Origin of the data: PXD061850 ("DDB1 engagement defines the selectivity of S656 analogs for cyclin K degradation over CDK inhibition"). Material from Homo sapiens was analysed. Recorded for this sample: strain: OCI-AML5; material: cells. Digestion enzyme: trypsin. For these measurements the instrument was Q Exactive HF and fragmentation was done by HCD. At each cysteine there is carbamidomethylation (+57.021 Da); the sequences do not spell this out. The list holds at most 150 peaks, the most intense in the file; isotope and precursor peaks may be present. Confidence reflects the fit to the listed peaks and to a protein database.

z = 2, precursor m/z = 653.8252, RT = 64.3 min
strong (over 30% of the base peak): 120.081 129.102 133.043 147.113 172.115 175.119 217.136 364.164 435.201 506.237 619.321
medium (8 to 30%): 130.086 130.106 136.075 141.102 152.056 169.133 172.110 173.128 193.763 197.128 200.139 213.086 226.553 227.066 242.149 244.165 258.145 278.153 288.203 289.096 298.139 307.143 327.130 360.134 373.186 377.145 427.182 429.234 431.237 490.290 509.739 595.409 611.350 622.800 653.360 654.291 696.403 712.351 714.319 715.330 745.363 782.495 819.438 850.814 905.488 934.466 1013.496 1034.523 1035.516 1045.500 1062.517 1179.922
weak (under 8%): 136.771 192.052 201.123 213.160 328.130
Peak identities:
147.113 → y1 +K
307.143 → y2 +C
364.164 → y3 +G
435.201 → y4 +A
506.237 → y5 +A
619.321 → y6 +L
819.438 → y8 +TV
934.466 → y9 +D
1062.517 → y10 +Q
373.186 → b3 +MLQ
129.102 → y1-H2O
130.086 → y1-NH3
1045.500 → y10-NH3
217.136 → a2
289.096 → int AGC
360.134 → int AAGC
429.234 → int DTVL
133.043 → immonium C(cam)
130.106 → y1-H2O 13C
Putative IDs:
1. MLQDTVLAAGCK [90%]
Modified residues: only the fixed ones
Molecular formula: C54H95N15O18S2
Share of listed intensity explained: 46%
Backbone bonds with an ion: 9 of 11
Organism: Homo sapiens